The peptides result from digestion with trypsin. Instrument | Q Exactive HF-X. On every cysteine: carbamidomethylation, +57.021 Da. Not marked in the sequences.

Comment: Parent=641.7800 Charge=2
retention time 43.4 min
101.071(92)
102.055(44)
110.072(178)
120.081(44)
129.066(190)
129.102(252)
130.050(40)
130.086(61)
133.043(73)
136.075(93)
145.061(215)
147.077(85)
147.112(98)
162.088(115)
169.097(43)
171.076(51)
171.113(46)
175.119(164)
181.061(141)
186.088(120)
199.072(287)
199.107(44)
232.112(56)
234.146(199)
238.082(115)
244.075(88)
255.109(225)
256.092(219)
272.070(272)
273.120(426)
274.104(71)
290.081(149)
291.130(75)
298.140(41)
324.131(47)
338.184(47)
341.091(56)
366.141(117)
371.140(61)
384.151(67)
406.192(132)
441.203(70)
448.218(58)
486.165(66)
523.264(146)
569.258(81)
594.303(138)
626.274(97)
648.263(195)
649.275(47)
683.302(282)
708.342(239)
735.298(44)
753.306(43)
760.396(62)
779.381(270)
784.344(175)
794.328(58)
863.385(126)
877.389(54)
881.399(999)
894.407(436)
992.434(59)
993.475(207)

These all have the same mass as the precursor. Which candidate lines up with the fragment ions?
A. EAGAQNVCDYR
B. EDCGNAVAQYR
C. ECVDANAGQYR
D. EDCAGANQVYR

Option C. Matched b and y ions by option: 2 for A, 2 for B, 9 for C and 2 for D.

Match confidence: 0.99
Labelled peaks: 175.119 (y1 +R) | 338.184 (y2 +Y) | 523.264 (y4 +GQ) | 594.303 (y5 +A) | 708.342 (y6 +N) | 779.381 (y7 +A) | 894.407 (y8 +D) | 993.475 (y9 +V) | 290.081 (b2 +EC) | 877.389 (y8-NH3) | 272.070 (b2-H2O) | 371.140 (b3-H2O) | 486.165 (b4-H2O) | 102.055 (a1) | 101.071 (immonium Q) | 133.043 (immonium C(cam)) | 136.075 (immonium Y)